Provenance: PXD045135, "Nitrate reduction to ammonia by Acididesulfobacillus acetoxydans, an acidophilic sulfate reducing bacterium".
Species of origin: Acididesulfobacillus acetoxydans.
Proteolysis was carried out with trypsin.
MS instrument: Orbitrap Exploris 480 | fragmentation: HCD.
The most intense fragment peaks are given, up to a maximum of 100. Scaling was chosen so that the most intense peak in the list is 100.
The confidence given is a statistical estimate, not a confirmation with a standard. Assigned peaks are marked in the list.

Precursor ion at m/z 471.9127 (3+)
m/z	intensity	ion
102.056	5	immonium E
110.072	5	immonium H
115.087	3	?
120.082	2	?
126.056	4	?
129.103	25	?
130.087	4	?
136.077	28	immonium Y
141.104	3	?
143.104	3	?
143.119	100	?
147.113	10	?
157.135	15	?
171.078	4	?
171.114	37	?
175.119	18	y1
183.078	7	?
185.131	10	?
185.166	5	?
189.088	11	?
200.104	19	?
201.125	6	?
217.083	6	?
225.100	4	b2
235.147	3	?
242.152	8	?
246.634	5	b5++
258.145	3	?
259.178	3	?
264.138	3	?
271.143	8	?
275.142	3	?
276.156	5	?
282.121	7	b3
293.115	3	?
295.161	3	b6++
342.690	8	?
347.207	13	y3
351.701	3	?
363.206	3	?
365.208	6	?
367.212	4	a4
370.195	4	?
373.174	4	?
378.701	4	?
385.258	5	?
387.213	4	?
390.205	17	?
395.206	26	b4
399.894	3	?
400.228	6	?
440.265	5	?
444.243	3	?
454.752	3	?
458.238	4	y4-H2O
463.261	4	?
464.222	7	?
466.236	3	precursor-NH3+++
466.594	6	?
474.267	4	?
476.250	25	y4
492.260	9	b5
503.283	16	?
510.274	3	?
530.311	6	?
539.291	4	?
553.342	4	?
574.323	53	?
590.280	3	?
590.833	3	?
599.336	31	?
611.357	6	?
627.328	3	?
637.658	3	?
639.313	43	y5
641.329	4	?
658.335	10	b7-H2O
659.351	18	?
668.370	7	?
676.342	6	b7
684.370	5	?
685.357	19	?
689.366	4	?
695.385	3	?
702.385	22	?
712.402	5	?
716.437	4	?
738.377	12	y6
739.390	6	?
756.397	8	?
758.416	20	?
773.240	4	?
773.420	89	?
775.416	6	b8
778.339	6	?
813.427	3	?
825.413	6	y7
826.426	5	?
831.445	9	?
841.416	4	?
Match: SHGLPPSVYETAR [near certain]
Modifications: none | Mass error: +8.1 ppm | Matched intensity: 23% | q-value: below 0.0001 | From protein: 4-hydroxy-3-methylbut-2-enyl diphosphate reductase (ispH, A0A8S0WGN4) | Position in protein: 71-83 | Species: Acididesulfobacillus acetoxydans | Neutral mass: 1412.716 Da
Probable co-eluting peptide: GIAQALNEK, 2+, precursor 472.27. Ions: y1 at 147.113 | b2 at 171.114 | b3 at 242.152 | y2 at 276.156 | y4 at 503.283 | y5 at 574.323 | y6 at 702.385 | y7 at 773.420